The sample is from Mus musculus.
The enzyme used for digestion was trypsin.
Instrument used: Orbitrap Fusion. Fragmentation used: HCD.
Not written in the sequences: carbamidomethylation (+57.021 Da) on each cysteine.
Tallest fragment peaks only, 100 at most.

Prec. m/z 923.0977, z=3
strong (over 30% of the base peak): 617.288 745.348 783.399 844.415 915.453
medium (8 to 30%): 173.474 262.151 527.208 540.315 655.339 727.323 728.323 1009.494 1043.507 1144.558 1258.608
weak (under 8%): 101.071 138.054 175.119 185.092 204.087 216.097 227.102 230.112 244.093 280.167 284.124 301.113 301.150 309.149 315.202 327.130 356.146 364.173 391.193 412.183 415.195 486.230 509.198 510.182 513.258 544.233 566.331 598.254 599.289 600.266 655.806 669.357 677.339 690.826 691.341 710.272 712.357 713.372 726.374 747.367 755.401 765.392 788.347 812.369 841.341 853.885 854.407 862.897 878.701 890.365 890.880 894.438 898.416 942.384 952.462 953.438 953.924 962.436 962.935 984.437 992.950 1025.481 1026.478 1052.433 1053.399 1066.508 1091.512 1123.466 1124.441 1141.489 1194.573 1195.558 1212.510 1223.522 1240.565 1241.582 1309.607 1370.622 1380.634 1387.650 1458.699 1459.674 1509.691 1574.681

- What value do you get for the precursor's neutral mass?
  Computed: 2766.271 Da. Method: (m/z − 1.00728) × 3.

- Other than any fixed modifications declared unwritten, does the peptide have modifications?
  Yes, the peptide carries a diglycine remnant of ubiquitin on K4.

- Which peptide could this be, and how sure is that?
  PSLK[GG]DGAPEGQDAENTQAVQPEESR
ID confidence: 99%

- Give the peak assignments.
  y1 175.119, y2 262.151, y3 391.193, y5 617.288, y5++ 309.149, y6 745.348, y7 844.415, y8 915.453, y9 1043.507, y10 1144.558, y11 1258.608, y12 1387.650, y13 1458.699, y18++ 992.950, b2 185.092, b4 540.315, b5 655.339, b6 712.357, b7 783.399, b9 1009.494, b10 1066.508, b11 1194.573, b12 1309.607, b13 1380.634, b13++ 690.826, b14 1509.691, b15++ 812.369, b16++ 862.897, b18++ 962.436, y5-H2O 599.289, y5-NH3 600.266, y6-H2O 727.323, y6-NH3 728.323, y6-H2O++ 364.173, y8-NH3 898.416, y9-H2O 1025.481, y9-NH3 1026.478, y9-H2O++ 513.258, y11-NH3 1241.582, y12-NH3 1370.622, y18-NH3++ 984.437, b3-H2O 280.167, b7-H2O 765.392, b16-H2O++ 853.885, b18-H2O++ 953.438, b18-NH3++ 953.924, a7 755.401, internal NT 216.097, internal PE 227.102, internal TQ 230.112, internal QD 244.093, internal PEG 284.124, internal GQD 301.113, internal TQA 301.150, internal PEE 356.146, internal PEGQ 412.183, internal K[GG]DG 415.195, internal K[GG]DGA 486.230, internal PEGQD 527.208, imm(Q) 101.071, b18++ iso1 962.935

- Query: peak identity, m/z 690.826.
  The signal at m/z 690.826 corresponds to b13++, namely the first 13 residues (PSLKDGAPEGQDA), charge 2+.

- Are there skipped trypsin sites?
  No missed sites.